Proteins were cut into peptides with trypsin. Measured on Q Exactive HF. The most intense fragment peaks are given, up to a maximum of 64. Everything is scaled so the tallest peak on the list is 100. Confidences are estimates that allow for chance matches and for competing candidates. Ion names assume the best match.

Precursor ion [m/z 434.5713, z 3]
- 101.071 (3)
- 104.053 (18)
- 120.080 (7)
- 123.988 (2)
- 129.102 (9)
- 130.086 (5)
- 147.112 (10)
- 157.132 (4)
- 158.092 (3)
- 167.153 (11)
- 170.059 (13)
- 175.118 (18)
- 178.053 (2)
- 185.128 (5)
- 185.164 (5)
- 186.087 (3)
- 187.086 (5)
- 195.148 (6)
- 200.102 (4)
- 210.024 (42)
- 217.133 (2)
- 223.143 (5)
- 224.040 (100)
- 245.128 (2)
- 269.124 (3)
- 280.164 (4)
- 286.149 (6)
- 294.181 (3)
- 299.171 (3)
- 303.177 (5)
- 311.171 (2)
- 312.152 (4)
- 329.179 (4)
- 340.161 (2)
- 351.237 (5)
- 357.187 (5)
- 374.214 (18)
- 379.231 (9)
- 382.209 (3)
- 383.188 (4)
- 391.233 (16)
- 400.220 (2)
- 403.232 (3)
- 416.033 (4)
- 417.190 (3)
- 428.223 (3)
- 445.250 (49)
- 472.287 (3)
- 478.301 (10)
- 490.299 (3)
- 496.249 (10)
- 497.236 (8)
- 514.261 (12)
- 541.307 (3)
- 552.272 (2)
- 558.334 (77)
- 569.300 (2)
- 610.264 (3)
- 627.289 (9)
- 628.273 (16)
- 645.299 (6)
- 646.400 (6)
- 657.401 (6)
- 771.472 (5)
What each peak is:
y1	175.12
y2	303.18
y3	374.21
y4	445.25
y5	558.33
y6	657.40
b3	329.18
b4	400.22
b5	514.26
b6	645.30
y1-NH3	158.09
y2-NH3	286.15
y3-NH3	357.19
y4-NH3	428.22
y5-NH3	541.31
b3-H2O	311.17
b3-NH3	312.15
b4-H2O	382.21
b4-NH3	383.19
b5-H2O	496.25
b5-NH3	497.24
b6-H2O	627.29
b6-NH3	628.27
a1	101.07
internal LA-CO	157.13
internal LA	185.13
internal AN	186.09
internal AQ	200.10
internal LAN	299.17
immonium M	104.05
Possible identities:
  QSLANMVLAAQR	99%
Monoisotopic mass: 1300.6922 Da; Share of listed intensity explained: 50%; Bonds covered: 9 of 11; Order taken from the database: Q1-L3